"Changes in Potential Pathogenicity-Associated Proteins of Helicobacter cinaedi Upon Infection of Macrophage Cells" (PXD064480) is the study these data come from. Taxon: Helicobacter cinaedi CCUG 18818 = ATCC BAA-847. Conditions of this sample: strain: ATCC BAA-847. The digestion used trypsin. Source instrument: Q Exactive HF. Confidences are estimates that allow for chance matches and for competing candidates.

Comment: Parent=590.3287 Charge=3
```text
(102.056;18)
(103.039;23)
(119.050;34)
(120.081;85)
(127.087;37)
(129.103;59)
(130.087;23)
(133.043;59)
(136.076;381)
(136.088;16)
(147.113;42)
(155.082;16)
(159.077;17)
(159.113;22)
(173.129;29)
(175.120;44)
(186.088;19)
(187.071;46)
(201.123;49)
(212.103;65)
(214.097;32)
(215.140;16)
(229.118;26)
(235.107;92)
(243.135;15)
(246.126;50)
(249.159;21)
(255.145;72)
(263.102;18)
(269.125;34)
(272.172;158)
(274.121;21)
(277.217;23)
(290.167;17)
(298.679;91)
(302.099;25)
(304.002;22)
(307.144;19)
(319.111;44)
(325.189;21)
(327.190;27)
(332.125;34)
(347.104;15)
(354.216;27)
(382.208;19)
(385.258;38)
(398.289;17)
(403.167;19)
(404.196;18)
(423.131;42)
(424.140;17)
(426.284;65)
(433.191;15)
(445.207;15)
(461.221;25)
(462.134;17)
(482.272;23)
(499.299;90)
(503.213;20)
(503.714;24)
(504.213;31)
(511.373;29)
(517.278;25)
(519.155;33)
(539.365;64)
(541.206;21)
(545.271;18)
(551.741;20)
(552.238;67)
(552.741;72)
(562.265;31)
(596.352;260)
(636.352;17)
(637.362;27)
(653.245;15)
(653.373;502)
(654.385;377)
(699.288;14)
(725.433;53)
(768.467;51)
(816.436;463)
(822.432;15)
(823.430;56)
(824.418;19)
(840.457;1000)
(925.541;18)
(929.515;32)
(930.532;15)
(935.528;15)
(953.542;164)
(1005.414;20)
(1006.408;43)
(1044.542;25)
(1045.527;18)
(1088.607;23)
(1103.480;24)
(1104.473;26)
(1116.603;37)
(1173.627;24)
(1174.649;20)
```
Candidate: RVGLLDADIYGPNIPR (99%)
PTMs: none
Formula: C79H129N23O23
Cleavages seen: 11 of 15
Measured neutral mass: 1767.964 Da
Stretches of unproven order: R1-L4, D6-A7
Fragment matches: b2-NH3^2+ at 120.081 | int. GP-CO at 127.087 | imm Y at 136.076 | int. GP at 155.082 | int. DA-CO at 159.077 | y1 at 175.120 | int. DA at 187.071 | int. LD-CO at 201.123 | int. PN at 212.103 | int. LD at 229.118 | y2-NH3 at 255.145 | int. GPN at 269.125 | y2 at 272.172 | y5-NH3^2+ at 290.167 | y5^2+ at 298.679 | int. DAD at 302.099 | int. PNI at 325.189 | y6^2+ at 327.190 | b7-H2O^2+ at 354.216 | int. GPNI at 382.208 | y3 at 385.258 | a4 at 398.289 | b4 at 426.284 | y4-NH3 at 482.272 | y4 at 499.299 | a5 at 511.373 | b5 at 539.365 | y5 at 596.352 | y6-NH3 at 636.352 | b6-NH3 at 637.362 | y6 at 653.373 | b7 at 725.433 | y7 at 816.436 | b8-NH3 at 823.430 | b8 at 840.457 | a9 at 925.541 | y8 at 929.515 | b9-H2O at 935.528 | b9 at 953.542 | y9 at 1044.542 | a10 at 1088.607 | b10 at 1116.603 | b11 at 1173.627